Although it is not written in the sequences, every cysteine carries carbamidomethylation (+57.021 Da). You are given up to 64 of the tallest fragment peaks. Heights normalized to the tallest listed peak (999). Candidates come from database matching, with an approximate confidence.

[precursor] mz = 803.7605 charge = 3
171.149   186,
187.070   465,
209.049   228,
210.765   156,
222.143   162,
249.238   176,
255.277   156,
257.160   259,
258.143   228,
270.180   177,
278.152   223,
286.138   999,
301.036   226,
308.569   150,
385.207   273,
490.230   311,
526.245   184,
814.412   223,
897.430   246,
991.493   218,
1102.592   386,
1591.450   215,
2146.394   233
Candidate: GEVVIGVGAPDEALTAAQLKPDMK
Reliability: 90%
Mass error: -1.0 ppm
Explained intensity: 57%
Backbone bonds with an ion: 7 of 23
Species: Nitrospira moscoviensis
Identified fragments:
| m/z | ion |
|---|---|
| 187.070 | b_2 |
| 258.143 | a_3 |
| 270.180 | internal VIG |
| 278.152 | y_2 |
| 286.138 | b_3 |
| 385.207 | b_4 |
| 490.230 | y_4 |
| 526.245 | internal PDEAL |
| 814.412 | y_15(2+) |
| 1102.592 | y_10 |

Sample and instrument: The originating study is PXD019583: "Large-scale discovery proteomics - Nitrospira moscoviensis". Material from Nitrospira moscoviensis was analysed. Conditions of this sample: run type: fraction series; strain: M-1; genome: NZ_CP011801.1; material: cells; medium: NOB mineral salts medium with nitrite; setting: membrane bioreactor, steady state; extract: soluble protein fraction, high pH reversed-phase fractionated; fraction: high pH fraction 8. Peptides were produced with trypsin as the protease. The spectra were recorded on Q Exactive.